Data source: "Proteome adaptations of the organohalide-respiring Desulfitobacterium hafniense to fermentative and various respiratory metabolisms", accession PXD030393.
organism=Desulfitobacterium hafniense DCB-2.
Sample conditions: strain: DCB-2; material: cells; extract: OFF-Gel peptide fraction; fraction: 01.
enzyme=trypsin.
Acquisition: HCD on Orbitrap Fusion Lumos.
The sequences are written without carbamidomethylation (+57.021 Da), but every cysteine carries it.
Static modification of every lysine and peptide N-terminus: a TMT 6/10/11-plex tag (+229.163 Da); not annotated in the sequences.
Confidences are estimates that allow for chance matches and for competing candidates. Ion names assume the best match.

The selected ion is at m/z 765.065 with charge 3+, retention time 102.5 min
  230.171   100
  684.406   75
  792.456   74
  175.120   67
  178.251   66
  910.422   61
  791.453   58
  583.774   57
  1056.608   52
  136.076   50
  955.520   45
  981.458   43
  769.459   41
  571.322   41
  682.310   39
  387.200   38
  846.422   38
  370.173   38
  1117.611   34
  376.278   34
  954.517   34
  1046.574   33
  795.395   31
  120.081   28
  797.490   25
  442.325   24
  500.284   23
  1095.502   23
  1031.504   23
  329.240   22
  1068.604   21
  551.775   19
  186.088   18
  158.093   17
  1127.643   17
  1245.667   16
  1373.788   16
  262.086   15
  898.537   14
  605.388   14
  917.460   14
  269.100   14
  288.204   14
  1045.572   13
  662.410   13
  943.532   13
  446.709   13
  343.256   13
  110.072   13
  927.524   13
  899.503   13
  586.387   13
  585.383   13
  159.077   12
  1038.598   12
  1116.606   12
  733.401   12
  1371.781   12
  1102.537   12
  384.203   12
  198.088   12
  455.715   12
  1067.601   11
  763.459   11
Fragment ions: y1-NH3 (158.093); y1 (175.120); tag ion (230.171); y3-NH3 (370.173); y3 (387.200); y4 (500.284); y5 (571.322); b3 (682.310); y6 (684.406); b4 (795.395); y7 (797.490); b5-CH4SO (846.422); y8 (898.537); b5 (910.422); b6-CH4SO (917.460); b6 (981.458); b7-CH4SO (1031.504); y10-H2O (1038.598); y10 (1056.608); b7 (1095.502); b8-CH4SO (1102.537); y11 (1127.643)
Likeliest peptide: W[+31.9898]M[+15.9949]SLDANAATGTIIALPDR
Certainty: high, 85%
Alternative assignments: something unlisted [very low, 15%]
Mods: dioxidation on W1 and oxidation on M2
Chemical formula: C96[13C]4H162N25[15N]O33S
Protein match: Small ribosomal subunit protein uS4 (rpsD, B8G1Z3)
Location: 172-190
Precursor neutral mass: 2292.173 Da